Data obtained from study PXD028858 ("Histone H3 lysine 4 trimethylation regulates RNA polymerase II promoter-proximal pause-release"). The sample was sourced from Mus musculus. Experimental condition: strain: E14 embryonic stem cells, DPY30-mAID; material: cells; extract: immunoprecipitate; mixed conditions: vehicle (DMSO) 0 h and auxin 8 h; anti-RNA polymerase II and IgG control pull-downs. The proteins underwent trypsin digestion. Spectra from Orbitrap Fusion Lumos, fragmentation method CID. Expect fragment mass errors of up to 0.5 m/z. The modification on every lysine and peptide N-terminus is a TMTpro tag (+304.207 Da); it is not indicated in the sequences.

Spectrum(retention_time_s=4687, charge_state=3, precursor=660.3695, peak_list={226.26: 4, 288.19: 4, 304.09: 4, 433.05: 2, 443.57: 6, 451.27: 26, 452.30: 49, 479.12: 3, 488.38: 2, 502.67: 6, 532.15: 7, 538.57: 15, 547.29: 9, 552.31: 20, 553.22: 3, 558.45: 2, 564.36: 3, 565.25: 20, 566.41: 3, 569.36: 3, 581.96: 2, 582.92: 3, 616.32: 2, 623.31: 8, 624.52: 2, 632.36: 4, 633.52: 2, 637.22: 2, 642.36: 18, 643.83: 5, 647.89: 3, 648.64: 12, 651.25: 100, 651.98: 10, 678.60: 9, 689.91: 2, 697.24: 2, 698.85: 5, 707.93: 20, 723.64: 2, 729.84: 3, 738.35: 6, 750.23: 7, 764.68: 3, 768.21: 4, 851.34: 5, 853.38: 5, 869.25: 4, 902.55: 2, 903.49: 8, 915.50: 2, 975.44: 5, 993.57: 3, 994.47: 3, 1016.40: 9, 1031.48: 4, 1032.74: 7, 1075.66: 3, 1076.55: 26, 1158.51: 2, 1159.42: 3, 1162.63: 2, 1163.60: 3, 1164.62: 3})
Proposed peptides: {"LDPDTETPQLNK": "99%"}
Chemical formula: C74[13C]14H145N17[15N]4O29; Calculated monoisotopic mass: 1978.0868 Da; Mass error: -0.1 ppm; Matched intensity: 60%; Backbone bonds with an ion: 5 of 11; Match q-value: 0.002; Measured neutral mass: 1978.087 Da
Peak assignments:
451.27	y1
565.25	y2
678.60	y3
903.49	y5
452.30	y5^2+
502.67	y6^2+
975.44	b6
488.38	b6^2+
1076.55	b7
538.57	b7^2+
651.25	b9^2+
707.93	b10^2+
547.29	y2-H2O
642.36	b9-H2O^2+
566.41	y2 isotope